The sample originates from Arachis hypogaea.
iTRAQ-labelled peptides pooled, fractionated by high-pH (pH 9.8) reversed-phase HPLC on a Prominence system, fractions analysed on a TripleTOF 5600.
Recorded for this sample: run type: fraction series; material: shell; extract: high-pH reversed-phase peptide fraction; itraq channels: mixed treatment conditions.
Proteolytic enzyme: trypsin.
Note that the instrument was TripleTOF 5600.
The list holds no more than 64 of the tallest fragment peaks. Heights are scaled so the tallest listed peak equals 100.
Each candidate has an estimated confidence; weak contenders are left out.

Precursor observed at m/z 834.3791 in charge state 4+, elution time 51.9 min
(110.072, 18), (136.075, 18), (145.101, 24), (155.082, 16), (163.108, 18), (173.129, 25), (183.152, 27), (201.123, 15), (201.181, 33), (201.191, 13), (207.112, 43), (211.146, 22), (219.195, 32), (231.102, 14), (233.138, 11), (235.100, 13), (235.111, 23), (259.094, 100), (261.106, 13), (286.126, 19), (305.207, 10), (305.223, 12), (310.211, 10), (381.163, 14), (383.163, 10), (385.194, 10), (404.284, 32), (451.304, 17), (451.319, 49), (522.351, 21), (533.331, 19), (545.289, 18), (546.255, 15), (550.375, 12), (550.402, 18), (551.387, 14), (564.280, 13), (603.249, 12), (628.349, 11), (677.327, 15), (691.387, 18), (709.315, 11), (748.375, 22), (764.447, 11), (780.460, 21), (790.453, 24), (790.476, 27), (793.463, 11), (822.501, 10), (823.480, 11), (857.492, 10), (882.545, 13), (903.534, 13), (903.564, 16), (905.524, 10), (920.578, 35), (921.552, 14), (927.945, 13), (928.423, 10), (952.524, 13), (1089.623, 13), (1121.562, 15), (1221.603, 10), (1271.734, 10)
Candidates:
- SFVTEYPIVSIEDPFDQDDWEHYAK(+304.21): 0.90
Chemical formula: C147[13C]7H216N33[15N]O49
Calculated monoisotopic mass: 3333.5661 Da
Precursor mass error: -23.6 ppm
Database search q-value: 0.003
Observed mass: 3333.487 Da
Stretches of unproven order: S1-F2, V3-E5, Y6-D13, P14-D16, Q17-E21, H22-Y23
Ions assigned: Imm-H (110.072); Imm-Y (136.075); a2 (207.112); b2 (235.111); internal PIV (310.211); y1 (451.319); y2 (522.351); b5-H2O (546.255); b5 (564.280); internal PFDQD (603.249); b6-H2O (709.315); y9++ (748.375); y4 (822.501); y12++ (927.945)